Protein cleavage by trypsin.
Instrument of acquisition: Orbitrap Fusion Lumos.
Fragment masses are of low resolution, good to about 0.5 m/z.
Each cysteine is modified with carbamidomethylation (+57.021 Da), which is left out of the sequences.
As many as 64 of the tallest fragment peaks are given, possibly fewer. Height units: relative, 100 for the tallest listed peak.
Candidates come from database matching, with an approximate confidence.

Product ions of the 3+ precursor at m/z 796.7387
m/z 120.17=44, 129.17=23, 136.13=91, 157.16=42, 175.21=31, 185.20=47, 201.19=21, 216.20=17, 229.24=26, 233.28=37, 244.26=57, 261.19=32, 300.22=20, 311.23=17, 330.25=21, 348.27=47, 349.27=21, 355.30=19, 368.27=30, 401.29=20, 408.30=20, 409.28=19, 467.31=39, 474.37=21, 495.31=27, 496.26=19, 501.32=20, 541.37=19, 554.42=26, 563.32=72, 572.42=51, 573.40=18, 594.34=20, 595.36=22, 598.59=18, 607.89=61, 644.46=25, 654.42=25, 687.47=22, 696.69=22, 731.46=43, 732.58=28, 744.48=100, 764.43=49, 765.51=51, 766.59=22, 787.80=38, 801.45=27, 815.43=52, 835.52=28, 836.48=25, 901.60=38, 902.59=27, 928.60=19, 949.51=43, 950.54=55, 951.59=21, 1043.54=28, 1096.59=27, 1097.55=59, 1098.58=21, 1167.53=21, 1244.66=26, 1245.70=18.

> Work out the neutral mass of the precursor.
2387.194 Da, obtained as 3 × (m/z − 1.00728).

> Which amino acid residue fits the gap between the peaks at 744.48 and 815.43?
The separation is 70.95, consistent with alanine (A) at residue mass 71.04.

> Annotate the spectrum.
244.26 (y2 +PK), 501.32 (y4 +EQ), 687.47 (y6 +SV), 744.48 (y7 +G), 815.43 (y8 +A), 408.30 (y8^2), 928.60 (y9 +L), 1043.54 (y10 +D), 541.37 (b5), 654.42 (b6 +I), 801.45 (b7 +F), 787.80 (b15^2), 129.17 (y1-H2O), 355.30 (y3-NH3), 572.42 (b11-H2O^2), 607.89 (b12-H2O^2), 120.17 (imm. F)

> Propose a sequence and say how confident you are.
  NPNNTIFTGTTALDLAGSVEQPK | near certain, 99%

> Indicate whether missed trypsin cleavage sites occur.
Zero.

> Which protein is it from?
Uncharacterized protein (SPN3US_0185, G5DES8), residues 71 to 93.

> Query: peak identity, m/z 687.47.
That peak, m/z 687.47, is y6: the last 6 residues (SVEQPK), charge 1+.